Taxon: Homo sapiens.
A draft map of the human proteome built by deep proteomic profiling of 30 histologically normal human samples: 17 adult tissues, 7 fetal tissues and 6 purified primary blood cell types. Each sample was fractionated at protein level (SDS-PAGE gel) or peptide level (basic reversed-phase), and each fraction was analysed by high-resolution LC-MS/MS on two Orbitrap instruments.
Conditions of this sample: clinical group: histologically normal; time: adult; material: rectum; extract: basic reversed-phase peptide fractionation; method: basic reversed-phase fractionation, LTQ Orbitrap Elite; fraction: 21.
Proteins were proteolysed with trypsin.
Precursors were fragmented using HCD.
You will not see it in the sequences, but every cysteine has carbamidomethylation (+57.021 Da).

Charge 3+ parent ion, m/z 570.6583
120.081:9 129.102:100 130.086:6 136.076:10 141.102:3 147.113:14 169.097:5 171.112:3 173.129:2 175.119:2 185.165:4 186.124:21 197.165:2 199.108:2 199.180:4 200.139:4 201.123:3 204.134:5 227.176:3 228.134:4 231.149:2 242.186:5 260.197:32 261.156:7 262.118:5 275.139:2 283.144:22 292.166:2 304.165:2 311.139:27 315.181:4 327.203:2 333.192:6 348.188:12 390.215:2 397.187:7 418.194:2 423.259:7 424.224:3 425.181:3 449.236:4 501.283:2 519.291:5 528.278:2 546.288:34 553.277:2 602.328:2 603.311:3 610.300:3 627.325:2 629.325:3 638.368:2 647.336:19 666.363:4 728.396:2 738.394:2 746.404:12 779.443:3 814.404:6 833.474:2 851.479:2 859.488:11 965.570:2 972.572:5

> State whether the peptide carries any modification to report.
No reportable modification.

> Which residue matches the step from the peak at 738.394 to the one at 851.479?
Difference 113.085, in line with leucine or isoleucine (L/I) (residue mass 113.084).

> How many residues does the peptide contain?
Residue count: 17.

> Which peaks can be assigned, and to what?
y(1) 147.113
y(2) 204.134
y(3) 261.156
y(4) 348.188
y(5) 449.236
y(6) 546.288
y(7) 647.336
y(8) 746.404
y(9) 859.488
y(10) 972.572
b(2) 186.124
b(3) 333.192
b(4) 390.215
b(6) 610.300
b(7) 738.394
b(8) 851.479
y(1)-H2O 129.102
y(1)-NH3 130.086
y(6)-H2O 528.278
y(7)-H2O 629.325
y(8)-H2O 728.396
b(2)-NH3 169.097
b(3)-H2O 315.181
b(8)-H2O 833.474
int. TP-CO 171.112
int. VT-CO 173.129
int. TP 199.108
int. LL-CO 199.180
int. VT 201.123
int. LL 227.176
int. KL 242.186
int. FGG 262.118
int. YK 292.166
int. FGGY 425.181
immonium F 120.081
immonium Y 136.076

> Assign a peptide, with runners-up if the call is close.
GKFGGYKLLVTPTSGGK
Est. probability: 0.99

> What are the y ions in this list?
y1, y2, y3, y4, y5, y6, y7, y8, y9 and y10.

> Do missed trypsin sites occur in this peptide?
Count: 2. Location: after K2 and K7.

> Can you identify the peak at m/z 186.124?
For m/z 186.124, the assignment is b(2): the first 2 residues (GK), charge 1+.

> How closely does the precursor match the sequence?
Calc. m/z 570.6577, error +1.1 ppm.